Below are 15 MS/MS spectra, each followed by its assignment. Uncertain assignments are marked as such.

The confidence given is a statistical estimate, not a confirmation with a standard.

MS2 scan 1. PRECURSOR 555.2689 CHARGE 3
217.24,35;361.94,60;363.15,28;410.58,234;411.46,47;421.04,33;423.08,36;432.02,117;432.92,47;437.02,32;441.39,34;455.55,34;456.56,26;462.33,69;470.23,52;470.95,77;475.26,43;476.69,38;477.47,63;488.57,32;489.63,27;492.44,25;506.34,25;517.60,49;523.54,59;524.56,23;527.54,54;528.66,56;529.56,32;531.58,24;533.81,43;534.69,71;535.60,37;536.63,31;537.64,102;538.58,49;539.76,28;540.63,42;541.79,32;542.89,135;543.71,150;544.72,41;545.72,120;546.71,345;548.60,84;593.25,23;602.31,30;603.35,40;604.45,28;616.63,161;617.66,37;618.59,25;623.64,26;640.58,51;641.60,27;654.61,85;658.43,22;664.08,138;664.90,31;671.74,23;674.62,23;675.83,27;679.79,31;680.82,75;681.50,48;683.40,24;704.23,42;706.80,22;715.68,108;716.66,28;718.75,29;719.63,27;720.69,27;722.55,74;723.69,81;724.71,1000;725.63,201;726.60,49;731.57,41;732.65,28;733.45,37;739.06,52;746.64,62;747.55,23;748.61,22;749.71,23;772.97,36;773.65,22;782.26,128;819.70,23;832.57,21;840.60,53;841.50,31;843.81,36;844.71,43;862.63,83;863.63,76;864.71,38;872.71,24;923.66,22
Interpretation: TDSEEYVSILSQHR
ID confidence: 70%
Fragment matches: y12^2+ (724.71) | y10^2+ (616.63) | y9-H2O^2+ (542.89) | y13^2+ (782.26)

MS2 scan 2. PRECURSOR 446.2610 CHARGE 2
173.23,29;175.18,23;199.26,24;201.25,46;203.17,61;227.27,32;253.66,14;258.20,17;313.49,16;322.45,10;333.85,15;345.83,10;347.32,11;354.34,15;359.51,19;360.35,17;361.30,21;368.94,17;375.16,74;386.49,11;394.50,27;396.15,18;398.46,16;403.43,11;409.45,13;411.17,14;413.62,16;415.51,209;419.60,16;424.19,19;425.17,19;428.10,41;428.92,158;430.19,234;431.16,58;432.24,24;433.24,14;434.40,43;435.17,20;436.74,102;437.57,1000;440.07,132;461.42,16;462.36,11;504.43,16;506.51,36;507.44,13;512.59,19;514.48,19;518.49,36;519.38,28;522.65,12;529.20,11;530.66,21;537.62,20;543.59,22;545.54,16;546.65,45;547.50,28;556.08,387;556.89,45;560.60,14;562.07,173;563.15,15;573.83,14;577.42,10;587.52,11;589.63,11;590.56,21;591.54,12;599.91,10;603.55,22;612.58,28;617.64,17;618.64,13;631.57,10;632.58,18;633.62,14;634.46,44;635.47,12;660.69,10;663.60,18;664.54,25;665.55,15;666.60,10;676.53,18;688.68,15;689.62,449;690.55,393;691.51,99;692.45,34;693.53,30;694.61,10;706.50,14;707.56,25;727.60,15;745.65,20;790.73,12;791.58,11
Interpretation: not identified

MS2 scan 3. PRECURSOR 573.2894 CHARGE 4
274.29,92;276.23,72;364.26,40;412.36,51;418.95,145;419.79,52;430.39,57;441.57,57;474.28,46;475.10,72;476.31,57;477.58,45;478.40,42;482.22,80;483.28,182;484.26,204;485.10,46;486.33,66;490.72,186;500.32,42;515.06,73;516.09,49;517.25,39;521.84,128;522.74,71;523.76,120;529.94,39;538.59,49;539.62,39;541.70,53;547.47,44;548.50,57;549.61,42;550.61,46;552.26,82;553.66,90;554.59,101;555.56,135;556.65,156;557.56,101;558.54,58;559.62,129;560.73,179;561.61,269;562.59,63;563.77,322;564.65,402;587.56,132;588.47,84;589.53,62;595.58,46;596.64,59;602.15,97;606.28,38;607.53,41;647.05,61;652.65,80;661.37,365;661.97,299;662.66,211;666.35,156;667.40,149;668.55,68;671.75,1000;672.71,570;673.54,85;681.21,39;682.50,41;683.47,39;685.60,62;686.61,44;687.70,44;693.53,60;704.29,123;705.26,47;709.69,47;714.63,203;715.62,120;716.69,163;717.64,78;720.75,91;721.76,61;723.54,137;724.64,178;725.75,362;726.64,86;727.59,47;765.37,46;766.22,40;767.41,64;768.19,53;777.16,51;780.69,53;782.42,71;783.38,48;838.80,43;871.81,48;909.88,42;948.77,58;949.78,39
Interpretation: none found

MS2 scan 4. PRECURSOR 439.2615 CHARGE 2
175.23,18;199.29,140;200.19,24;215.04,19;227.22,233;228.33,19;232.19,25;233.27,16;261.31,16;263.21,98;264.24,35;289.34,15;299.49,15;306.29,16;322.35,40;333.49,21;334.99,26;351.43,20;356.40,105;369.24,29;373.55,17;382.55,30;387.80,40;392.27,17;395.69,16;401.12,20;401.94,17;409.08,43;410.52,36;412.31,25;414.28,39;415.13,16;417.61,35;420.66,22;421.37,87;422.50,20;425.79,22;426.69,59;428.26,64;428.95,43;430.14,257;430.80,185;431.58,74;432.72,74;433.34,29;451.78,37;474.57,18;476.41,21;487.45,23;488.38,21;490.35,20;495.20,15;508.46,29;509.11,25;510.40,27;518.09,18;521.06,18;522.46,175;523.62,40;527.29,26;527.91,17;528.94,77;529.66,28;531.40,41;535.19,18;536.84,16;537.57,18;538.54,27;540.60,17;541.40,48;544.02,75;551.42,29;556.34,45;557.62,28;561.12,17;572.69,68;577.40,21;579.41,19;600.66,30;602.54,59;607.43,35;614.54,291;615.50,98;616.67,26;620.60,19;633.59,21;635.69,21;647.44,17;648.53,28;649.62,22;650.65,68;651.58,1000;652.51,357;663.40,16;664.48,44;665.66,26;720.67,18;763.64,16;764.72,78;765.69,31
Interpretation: LLESIFR
ID confidence: 20%
Next best: ILESLFR (confidence 20%)
Fragment matches (top candidate): y5 (651.58) | y5 isotope (652.51) | parent-H2O^2+ (430.14) | b2 (227.22) | y4 (522.46) | a2 (199.29) | b3 (356.40) | y2 (322.35) | y4 isotope (523.62) | b5-H2O (538.54)

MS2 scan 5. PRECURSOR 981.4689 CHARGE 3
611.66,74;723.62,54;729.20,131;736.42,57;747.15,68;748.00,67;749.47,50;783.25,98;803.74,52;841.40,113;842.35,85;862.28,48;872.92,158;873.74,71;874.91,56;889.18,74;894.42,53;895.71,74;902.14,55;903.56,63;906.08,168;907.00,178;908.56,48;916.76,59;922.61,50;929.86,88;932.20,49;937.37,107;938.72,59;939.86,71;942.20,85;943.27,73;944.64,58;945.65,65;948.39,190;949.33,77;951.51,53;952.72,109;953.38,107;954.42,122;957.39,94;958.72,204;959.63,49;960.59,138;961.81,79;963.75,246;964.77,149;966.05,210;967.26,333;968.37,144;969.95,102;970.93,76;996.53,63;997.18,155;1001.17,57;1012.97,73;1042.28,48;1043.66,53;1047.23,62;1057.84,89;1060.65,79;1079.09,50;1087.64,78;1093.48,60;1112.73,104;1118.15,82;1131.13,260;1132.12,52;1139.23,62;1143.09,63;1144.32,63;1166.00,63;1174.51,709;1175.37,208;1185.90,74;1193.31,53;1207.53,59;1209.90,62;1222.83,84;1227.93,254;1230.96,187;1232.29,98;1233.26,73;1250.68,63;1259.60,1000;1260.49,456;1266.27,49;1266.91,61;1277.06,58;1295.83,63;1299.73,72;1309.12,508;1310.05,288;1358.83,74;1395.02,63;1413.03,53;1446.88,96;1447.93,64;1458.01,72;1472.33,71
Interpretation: no reliable match

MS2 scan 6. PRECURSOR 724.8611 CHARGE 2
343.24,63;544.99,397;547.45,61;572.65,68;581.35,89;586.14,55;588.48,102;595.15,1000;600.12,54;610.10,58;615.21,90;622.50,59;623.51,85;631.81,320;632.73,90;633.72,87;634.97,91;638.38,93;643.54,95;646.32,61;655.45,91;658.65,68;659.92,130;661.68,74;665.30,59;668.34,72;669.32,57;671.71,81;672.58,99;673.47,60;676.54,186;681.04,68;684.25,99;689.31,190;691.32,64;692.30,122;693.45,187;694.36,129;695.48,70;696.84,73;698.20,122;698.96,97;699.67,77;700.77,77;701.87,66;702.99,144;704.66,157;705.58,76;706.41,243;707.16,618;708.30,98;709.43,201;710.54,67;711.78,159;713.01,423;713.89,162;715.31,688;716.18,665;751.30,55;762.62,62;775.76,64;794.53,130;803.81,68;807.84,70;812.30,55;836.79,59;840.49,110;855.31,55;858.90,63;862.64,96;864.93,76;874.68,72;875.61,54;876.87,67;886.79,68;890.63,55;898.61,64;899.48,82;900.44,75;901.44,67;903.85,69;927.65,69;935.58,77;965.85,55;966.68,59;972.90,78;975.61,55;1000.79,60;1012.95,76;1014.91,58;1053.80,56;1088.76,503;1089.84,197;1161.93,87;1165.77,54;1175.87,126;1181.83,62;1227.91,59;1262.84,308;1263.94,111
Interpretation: SVSSPESVEETLGK
ID confidence: 70%
Fragment matches: y10 (1088.76) | y10^2+ (544.99) | y12^2+ (631.81) | y12 (1262.84) | y10 isotope (1089.84) | y6 (676.54) | y11 (1175.87) | y12 isotope (1263.94) | y11^2+ (588.48) | y8 (862.64) | b4-H2O (343.24) | y5 (547.45)

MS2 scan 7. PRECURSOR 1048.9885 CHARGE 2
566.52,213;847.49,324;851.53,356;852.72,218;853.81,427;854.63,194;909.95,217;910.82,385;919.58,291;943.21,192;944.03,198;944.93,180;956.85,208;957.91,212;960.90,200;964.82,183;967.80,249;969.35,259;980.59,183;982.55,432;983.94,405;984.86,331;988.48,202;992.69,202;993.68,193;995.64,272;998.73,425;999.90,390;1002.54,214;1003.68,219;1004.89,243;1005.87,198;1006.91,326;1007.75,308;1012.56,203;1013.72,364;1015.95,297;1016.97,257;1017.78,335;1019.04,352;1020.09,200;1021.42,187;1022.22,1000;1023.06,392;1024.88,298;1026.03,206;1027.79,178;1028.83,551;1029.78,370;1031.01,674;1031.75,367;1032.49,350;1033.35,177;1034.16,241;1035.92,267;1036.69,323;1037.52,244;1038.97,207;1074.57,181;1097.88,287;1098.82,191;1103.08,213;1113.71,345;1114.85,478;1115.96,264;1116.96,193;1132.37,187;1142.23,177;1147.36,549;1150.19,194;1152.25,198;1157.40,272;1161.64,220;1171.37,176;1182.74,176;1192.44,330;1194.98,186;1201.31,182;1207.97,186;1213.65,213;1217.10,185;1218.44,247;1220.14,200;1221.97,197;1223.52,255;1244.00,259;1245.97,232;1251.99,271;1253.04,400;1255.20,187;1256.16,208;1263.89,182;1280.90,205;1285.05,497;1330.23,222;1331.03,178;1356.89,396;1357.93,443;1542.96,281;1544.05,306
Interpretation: no peptide assigned

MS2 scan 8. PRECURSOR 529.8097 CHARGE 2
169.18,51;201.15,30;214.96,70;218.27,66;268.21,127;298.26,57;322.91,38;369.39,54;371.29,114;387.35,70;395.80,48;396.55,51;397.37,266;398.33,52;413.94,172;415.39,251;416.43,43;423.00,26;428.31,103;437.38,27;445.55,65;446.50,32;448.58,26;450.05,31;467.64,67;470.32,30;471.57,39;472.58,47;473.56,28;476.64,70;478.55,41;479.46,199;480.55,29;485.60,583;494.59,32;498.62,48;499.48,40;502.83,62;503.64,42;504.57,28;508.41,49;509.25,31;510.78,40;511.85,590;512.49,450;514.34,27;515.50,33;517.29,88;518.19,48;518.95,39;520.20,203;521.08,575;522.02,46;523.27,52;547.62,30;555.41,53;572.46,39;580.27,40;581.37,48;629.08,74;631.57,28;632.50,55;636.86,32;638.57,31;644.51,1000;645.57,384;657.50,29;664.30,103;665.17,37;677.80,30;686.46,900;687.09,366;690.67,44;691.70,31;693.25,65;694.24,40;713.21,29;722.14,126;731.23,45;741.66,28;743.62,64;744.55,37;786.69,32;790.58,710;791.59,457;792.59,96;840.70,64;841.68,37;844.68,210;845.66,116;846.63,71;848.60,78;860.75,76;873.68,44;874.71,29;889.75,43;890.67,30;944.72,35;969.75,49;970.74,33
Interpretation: LTTVPSKLEA
ID confidence: 60%
Fragment matches: y6 (644.51) | b9^2+ (485.60) | parent-H2O^2+ (521.08) | b5 (512.49) | y6 isotope (645.57) | b4-H2O (397.37) | b4 (415.39) | y8 (844.68) | y8-H2O^2+ (413.94) | y8 isotope (845.66) | a4 (387.35) | y7 (743.62) | b8 (840.70) | b3-H2O (298.26) | b4-H2O isotope (398.33) | b9 (969.75) | b4 isotope (416.43) | b8 isotope (841.68) | y7 isotope (744.55) | b9 isotope (970.74)

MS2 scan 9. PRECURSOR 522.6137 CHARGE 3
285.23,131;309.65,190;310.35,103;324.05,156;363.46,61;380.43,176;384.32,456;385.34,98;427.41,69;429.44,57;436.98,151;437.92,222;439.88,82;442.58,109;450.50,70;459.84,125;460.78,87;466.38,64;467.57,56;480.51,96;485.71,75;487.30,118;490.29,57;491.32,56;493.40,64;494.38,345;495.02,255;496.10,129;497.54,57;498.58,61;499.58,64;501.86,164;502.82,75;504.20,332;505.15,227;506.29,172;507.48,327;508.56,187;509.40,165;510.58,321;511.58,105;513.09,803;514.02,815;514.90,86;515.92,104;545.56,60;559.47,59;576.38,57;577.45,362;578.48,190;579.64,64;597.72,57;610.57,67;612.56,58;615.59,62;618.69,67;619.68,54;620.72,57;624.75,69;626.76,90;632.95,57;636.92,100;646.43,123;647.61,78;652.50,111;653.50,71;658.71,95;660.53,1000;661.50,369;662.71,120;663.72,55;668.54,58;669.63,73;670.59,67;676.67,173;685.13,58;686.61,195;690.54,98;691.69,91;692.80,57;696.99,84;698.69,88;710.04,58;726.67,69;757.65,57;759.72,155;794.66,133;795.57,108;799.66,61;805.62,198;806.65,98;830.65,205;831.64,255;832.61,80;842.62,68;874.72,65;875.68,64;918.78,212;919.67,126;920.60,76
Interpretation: not identified

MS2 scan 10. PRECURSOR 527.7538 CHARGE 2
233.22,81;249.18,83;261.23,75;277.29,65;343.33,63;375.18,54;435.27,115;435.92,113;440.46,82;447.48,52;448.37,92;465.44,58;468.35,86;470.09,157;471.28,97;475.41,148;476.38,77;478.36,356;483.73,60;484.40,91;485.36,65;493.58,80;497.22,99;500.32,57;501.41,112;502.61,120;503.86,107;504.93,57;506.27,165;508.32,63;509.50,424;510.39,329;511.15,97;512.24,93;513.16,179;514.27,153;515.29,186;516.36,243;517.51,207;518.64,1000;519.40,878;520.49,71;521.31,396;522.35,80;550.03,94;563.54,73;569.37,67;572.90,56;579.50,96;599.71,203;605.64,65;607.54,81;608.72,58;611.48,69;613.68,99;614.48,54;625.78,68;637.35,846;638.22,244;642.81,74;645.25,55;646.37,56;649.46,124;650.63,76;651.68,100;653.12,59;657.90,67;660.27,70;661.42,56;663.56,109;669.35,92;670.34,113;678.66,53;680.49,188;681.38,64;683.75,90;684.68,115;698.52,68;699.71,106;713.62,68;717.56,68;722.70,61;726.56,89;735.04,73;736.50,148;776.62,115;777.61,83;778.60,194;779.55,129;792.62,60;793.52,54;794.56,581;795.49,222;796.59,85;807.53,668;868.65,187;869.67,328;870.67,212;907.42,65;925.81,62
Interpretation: IFNTMDGTR
ID confidence: 75%
Fragment matches: parent-H2O^2+ (518.64) | y7 (794.56) | y7 isotope (795.49) | y6 (680.49) | a2 (233.22) | b2 (261.23) | y6 isotope (681.38) | b3 (375.18)

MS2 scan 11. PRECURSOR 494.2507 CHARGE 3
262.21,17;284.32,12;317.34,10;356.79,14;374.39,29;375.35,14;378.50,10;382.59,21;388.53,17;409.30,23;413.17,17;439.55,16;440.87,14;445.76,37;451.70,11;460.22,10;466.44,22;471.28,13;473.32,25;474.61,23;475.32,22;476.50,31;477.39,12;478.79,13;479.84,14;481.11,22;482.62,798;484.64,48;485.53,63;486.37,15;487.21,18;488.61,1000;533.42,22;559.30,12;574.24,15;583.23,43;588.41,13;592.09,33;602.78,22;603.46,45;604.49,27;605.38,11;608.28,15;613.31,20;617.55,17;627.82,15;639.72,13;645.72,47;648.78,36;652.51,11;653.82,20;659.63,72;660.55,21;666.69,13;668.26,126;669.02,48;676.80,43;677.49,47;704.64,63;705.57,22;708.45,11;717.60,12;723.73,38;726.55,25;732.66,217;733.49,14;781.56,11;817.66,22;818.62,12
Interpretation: no peptide assigned

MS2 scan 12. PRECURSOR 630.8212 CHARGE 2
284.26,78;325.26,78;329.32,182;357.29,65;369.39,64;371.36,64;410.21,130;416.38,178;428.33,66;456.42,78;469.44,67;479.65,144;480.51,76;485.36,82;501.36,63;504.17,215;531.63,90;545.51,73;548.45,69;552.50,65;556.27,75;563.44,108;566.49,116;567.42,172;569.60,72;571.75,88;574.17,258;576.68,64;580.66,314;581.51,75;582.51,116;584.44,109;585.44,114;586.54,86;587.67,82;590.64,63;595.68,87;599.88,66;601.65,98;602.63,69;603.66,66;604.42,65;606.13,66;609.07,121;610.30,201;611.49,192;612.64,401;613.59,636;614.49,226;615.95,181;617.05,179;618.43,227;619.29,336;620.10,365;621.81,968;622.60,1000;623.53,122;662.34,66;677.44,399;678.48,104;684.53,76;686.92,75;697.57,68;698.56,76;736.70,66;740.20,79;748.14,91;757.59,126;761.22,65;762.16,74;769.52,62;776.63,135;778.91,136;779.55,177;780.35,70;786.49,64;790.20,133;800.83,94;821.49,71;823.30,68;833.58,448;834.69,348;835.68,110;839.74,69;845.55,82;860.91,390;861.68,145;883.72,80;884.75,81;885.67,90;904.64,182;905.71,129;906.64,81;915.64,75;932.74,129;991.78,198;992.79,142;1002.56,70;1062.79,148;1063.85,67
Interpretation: unassigned

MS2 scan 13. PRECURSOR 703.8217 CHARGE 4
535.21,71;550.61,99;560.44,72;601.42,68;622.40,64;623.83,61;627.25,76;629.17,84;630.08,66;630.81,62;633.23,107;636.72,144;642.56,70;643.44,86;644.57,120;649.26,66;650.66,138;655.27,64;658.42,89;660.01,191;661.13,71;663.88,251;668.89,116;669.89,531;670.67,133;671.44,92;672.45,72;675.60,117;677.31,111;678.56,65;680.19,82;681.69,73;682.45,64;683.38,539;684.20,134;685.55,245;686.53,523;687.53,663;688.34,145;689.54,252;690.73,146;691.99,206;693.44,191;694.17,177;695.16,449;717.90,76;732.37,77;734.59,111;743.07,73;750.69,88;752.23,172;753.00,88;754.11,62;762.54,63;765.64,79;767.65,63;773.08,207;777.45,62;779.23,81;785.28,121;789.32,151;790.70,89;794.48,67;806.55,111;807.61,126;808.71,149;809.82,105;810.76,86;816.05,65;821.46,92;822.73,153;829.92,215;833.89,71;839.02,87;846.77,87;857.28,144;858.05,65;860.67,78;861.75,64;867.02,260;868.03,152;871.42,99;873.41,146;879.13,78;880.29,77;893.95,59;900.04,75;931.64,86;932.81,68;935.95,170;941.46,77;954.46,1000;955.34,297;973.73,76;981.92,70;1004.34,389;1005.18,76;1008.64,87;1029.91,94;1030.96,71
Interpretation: no reliable match

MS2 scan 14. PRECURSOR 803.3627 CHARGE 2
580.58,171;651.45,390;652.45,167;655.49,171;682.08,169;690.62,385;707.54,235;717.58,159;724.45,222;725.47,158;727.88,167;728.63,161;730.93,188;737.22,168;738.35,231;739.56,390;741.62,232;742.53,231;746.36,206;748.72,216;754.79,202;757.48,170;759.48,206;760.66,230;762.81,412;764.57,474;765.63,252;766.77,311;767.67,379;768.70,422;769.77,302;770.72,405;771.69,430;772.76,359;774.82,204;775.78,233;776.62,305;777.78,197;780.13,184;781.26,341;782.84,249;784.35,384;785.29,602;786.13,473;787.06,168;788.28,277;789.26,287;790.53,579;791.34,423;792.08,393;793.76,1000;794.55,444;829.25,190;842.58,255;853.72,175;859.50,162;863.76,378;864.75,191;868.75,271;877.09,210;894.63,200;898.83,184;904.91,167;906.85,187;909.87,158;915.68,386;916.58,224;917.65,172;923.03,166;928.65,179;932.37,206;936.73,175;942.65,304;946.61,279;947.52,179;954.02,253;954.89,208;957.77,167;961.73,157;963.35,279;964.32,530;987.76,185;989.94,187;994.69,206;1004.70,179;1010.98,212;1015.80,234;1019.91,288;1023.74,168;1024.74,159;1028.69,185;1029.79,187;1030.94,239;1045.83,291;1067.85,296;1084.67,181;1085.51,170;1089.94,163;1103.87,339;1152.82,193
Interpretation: no reliable match

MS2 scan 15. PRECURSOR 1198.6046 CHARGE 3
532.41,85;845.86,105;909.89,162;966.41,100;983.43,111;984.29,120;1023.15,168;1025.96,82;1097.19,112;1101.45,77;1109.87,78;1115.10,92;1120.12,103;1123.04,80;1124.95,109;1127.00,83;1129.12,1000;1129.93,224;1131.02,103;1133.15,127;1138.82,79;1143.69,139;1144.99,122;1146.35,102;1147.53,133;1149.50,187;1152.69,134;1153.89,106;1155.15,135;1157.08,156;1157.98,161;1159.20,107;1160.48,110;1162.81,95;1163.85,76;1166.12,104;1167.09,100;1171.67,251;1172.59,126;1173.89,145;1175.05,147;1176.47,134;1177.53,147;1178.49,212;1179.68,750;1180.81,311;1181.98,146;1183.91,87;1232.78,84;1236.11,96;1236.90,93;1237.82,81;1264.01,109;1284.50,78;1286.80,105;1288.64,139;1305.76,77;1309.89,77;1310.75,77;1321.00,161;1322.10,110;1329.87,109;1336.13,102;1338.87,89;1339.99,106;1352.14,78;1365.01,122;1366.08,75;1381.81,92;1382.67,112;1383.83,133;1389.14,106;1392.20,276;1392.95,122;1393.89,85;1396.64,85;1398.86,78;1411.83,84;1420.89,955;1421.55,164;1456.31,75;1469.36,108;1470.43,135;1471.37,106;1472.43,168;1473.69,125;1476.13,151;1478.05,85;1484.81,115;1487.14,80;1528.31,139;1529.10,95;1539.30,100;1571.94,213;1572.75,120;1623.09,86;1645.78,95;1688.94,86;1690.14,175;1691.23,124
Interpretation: M(ox)ASFSSQGPNTLTPDILKPDITGPGM(ox)NILAAFTR
ID confidence: 30%
Fragment matches: b22^2+ (1166.12) | y18^2+ (966.41) | b16-H2O (1645.78) | a13 (1310.75)

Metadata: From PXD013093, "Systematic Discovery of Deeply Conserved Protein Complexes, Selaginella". Derived from Selaginella moellendorffii. The protease used was trypsin. Instrument | Orbitrap Fusion Lumos. Low-resolution MS/MS; allow 0.5 m/z on fragment masses.